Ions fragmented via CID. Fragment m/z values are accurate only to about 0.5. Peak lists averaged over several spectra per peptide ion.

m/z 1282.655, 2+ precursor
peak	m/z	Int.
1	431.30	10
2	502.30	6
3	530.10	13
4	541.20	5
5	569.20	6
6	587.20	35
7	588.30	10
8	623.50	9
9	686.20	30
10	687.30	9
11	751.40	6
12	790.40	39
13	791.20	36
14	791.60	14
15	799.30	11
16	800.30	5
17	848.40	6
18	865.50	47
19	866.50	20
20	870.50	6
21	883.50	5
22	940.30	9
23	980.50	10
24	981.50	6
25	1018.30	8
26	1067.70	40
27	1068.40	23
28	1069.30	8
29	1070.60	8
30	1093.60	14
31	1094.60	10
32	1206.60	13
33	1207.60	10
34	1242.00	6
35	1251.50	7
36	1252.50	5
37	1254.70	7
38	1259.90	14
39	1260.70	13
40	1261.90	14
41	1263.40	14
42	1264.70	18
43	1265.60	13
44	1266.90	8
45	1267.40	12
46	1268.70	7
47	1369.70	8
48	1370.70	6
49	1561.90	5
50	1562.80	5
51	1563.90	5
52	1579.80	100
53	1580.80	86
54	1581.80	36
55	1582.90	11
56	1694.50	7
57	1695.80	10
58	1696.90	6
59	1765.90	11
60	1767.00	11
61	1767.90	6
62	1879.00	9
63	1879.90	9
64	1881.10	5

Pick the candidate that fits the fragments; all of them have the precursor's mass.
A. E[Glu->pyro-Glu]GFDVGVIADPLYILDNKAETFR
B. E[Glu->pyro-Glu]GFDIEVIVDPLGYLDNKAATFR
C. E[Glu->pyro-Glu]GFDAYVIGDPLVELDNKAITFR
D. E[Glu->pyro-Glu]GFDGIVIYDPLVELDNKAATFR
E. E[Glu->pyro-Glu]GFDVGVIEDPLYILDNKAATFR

E[Glu->pyro-Glu]GFDVGVIADPLYILDNKAETFR, choice A.

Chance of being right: 0.99
Peak labels: 623.50 = y5, 751.40 = y6 +K, 865.50 = y7 +N, 980.50 = y8 +D, 1093.60 = y9 +L, 1206.60 = y10 +I, 1369.70 = y11 +Y, 1579.80 = y13 +PL, 790.40 = y13 2+, 1765.90 = y15 +AD, 883.50 = y15 2+, 1879.00 = y16 +I, 940.30 = y16 2+, 1018.30 = y18 2+ +GV, 1067.70 = y19 2+ +V, 431.30 = b4, 530.10 = b5 +V, 587.20 = b6 +G, 686.20 = b7 +V, 799.30 = b8 +I, 870.50 = b9 +A, 848.40 = y7-NH3, 1561.90 = y13-H2O, 1562.80 = y13-NH3, 569.20 = b6-H2O, 502.30 = a5, 588.30 = b6 13C, 687.30 = b7 13C, 800.30 = b8 13C, 866.50 = y7 13C, 981.50 = y8 13C, 1094.60 = y9 13C, 1207.60 = y10 13C, 1370.70 = y11 13C, 1563.90 = y13-NH3 13C, 1580.80 = y13 13C, 1767.00 = y15 13C, 1879.90 = y16 13C